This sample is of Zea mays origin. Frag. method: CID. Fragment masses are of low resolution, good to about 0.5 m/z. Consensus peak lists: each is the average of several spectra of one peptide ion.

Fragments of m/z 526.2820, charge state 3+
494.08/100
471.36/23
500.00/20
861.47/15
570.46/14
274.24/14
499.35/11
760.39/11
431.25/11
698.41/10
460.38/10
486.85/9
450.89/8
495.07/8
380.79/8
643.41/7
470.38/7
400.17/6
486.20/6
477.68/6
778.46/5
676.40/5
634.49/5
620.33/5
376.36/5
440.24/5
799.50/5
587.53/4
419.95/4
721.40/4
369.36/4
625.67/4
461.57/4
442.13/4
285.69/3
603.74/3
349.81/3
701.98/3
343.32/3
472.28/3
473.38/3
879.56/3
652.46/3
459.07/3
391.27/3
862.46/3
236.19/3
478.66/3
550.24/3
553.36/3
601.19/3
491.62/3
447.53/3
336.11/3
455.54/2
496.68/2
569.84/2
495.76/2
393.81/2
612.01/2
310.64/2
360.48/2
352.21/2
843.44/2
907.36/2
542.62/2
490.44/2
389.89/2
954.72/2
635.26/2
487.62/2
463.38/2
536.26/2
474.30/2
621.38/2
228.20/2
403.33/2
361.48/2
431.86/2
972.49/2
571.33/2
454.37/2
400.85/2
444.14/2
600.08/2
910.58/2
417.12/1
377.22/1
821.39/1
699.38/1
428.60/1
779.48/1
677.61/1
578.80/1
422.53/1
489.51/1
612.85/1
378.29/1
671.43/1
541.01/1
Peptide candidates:
1) [+229.1629]-IQVQTGTC[+57.0215]GEVR - 0.99
PTMs: a TMT 6/10/11-plex tag on the N-terminus and carbamidomethylation on C8; Molecular formula: C62[13C]4H114N19[15N]O22S; Calculated mass: 1575.8242 Da; Bond coverage: 9 of 11; From protein: Peroxidase 1 (PER1, A5H8G4); Order not shown by the fragments: G9-E10, V11-R12
Matched peaks: 274.24 -> y(2), 343.32 -> b(1), 431.25 -> y(8)-H2O 2+, 440.24 -> y(8) 2+, 460.38 -> y(4), 461.57 -> y(4) M+1, 471.36 -> b(2), 472.28 -> b(2) M+1, 553.36 -> b(3)-NH3, 570.46 -> b(3), 571.33 -> b(3) M+1, 620.33 -> y(5), 621.38 -> y(5) M+1, 698.41 -> b(4), 699.38 -> b(4) M+1, 721.40 -> y(6), 760.39 -> y(7)-H2O, 778.46 -> y(7), 779.48 -> y(7) M+1, 799.50 -> b(5), 861.47 -> y(8)-H2O